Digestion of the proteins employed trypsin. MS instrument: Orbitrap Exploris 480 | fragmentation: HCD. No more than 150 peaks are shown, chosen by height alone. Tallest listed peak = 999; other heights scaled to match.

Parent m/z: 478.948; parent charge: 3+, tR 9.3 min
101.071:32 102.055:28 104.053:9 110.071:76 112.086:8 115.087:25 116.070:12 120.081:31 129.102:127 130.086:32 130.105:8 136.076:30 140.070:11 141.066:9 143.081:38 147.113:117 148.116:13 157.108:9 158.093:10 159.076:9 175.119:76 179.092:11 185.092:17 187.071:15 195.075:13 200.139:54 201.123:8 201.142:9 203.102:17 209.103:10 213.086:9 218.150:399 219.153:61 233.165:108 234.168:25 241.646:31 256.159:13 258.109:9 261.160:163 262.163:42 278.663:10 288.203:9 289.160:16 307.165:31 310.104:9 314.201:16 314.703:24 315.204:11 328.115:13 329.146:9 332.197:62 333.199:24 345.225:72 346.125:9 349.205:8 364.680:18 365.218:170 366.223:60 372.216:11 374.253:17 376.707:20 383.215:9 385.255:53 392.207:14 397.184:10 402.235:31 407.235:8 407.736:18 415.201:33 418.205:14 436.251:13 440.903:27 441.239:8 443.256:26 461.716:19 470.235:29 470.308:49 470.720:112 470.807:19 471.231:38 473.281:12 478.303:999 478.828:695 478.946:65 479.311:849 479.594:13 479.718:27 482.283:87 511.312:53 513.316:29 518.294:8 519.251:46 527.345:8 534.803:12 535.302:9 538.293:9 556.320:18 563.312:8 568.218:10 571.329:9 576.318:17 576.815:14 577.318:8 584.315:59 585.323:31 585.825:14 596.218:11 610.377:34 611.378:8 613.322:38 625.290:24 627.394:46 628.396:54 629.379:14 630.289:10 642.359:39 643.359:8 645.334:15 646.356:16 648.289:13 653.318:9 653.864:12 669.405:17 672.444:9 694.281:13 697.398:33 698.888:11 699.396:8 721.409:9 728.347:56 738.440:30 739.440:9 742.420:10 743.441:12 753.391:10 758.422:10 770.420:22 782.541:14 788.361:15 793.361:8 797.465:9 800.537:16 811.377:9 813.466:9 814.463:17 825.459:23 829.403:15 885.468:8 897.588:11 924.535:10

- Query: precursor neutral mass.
  The expression (m/z − 1.00728) × 3 evaluates to 1433.822 Da.

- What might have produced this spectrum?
  GREQILQVHARK
Est. probability: 0.99
Other possibilities: none found

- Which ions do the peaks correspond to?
  129.102 y1-H2O | 147.113 y1 | 110.071 imm. H | 478.946 precursor^3 | 584.315 b5 | 511.312 y4 | 471.231 b4 | 610.377 y5 | 697.398 b6 | 130.086 y1-NH3 | 101.071 imm. Q | 585.323 b5 M+1 | 738.440 y6 | 102.055 imm. E | 825.459 b7 | 556.320 a5 | 669.405 a6 | 374.253 y3 | 148.116 y1 M+1 | 256.159 y4^2 | 473.281 precursor-NH3^3 | 924.535 b8 | 721.409 y6-NH3 | 797.465 a7 | 739.440 y6 M+1 | 611.378 y5 M+1 | 130.105 y1-H2O M+1 | 112.086 imm. R-NH3 | 349.205 b6^2